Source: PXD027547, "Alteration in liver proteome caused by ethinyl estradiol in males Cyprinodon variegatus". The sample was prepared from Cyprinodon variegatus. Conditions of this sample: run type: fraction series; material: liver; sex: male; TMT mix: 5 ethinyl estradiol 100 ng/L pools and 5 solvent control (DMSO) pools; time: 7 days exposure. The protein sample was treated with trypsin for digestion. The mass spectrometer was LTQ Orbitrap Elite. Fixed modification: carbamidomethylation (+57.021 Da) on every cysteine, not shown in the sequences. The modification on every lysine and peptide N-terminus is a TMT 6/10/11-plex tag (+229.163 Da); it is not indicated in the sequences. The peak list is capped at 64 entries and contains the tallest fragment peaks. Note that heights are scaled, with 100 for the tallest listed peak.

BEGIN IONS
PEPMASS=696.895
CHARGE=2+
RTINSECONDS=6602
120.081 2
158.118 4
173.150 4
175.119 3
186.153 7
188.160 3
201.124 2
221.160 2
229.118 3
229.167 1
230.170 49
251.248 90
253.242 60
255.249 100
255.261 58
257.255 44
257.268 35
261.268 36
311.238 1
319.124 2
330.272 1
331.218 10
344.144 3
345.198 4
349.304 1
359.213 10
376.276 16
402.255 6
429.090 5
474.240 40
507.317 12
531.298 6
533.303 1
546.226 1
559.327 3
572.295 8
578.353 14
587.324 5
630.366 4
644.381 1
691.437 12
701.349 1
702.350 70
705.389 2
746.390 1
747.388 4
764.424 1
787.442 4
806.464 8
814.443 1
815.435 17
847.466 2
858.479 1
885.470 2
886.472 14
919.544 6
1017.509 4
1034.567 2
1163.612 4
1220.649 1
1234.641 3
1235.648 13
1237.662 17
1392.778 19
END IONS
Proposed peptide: EDIDIAMK [99%]
Modifications: only the fixed ones
Elemental formula: C55[13C]8H107N11[15N]2O19S
Theoretical neutral mass: 1391.7736 Da
Matched intensity: 37%
Backbone bonds with an ion: 7 of 7
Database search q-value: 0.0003
Source protein: Hydroxyacyl-coenzyme A dehydrogenase, mitochondrial (A0A3Q2DM26)
Fragment matches: b4 = 702.350 | intact tag = 230.170 | b2 = 474.240 | p = 1392.778 | b5 = 815.435 | y1 = 376.276 | y3 = 578.353 | b6 = 886.472 | y4 = 691.437 | y2 = 507.317 | a1 = 331.218 | b1 = 359.213 | y5 = 806.464 | y6 = 919.544 | b3 = 587.324 | a5 = 787.442 | b7 = 1017.509 | internal-DID = 344.144 | a3 = 559.327 | y7 = 1034.567 | a6 = 858.479